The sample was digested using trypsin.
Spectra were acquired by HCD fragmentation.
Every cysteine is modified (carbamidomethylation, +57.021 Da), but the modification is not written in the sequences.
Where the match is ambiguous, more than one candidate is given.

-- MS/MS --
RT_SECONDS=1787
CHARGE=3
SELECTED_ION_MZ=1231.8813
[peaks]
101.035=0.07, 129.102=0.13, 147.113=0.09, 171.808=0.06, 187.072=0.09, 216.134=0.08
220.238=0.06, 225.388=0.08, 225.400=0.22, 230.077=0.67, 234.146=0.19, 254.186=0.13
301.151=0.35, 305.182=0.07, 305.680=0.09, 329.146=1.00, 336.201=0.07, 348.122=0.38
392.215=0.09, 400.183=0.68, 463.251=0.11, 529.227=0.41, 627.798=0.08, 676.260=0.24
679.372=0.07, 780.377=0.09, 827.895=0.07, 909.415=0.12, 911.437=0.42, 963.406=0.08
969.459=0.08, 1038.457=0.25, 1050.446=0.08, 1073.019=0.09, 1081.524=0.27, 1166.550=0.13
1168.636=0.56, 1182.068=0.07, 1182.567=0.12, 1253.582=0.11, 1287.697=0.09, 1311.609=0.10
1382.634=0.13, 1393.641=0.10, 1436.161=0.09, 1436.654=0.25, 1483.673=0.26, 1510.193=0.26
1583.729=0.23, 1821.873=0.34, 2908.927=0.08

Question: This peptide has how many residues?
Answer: Peptide length = 34 residues.

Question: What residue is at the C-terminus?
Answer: It is lysine (K).

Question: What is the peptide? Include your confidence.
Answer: (+43.01)-GEVAEM(+15.99)FSYEESNPKDPAAVTESKEESTEASASK
ID confidence: 90%

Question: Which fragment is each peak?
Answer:
101.035: b1
129.102: y1-H2O
147.113: y1
216.134: y2-H2O
230.077: b2
234.146: y2
301.151: a3
305.182: y3
329.146: b3
348.122: internal-AEM(+15.99)
392.215: y4
400.183: b4
463.251: y5
529.227: b5
676.260: b6
780.377: y8
909.415: y9
911.437: y18++
1038.457: y10
1073.019: y21-NH3++
1081.524: y21++
1166.550: y11
1182.068: y23++
1182.567: y23++ isotope
1253.582: y12
1382.634: y13
1436.161: y27++
1436.654: y27++ isotope
1483.673: y14
1821.873: y18